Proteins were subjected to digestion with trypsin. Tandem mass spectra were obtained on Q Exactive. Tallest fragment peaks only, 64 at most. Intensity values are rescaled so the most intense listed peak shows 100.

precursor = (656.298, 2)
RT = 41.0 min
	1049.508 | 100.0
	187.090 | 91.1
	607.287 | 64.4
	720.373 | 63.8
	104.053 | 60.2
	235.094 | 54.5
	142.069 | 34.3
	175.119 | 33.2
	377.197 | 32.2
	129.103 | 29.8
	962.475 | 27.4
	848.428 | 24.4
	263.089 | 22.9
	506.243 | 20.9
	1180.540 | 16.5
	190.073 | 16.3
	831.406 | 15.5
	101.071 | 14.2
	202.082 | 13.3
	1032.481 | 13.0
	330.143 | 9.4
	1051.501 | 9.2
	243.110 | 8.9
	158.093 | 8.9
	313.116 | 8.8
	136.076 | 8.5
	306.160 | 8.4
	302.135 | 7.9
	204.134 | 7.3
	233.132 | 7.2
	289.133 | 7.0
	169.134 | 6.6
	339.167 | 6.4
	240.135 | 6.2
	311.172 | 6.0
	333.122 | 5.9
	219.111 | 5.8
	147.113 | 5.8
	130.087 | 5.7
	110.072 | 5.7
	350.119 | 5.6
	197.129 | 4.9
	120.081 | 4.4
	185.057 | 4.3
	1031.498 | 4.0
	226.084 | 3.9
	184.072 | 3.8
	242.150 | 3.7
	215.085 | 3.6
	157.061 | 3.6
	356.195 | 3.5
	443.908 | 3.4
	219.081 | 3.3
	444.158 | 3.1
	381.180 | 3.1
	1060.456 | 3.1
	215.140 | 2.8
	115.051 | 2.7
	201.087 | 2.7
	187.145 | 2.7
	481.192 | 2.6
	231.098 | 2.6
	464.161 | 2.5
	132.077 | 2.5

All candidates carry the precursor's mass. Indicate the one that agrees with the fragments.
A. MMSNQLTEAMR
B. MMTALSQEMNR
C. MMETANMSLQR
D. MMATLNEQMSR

Option: A; peptide: MMSNQLTEAMR.

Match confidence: 99%
Peaks accounted for:
ion	m/z
y(9)	1049.508
y(5)	607.287
y(6)	720.373
imm. M	104.053
a(2)	235.094
y(1)	175.119
y(3)	377.197
y(8)	962.475
y(7)	848.428
b(2)	263.089
y(4)	506.243
y(10)	1180.540
y(7)-NH3	831.406
imm. Q	101.071
SN internal	202.082
y(9)-NH3	1032.481
SNQ internal	330.143
NQ internal	243.110
y(1)-NH3	158.093
y(2)	306.160
TEA internal	302.135
y(2)-NH3	289.133
MSN internal	333.122
b(3)	350.119
LT-H2O internal	197.129
y(9)-H2O	1031.498
SN-H2O internal	184.072
QL internal	242.150
NQL internal	356.195
MS internal	219.081
LT internal	215.140
EA internal	201.087
LT-CO internal	187.145
TE internal	231.098
b(4)	464.161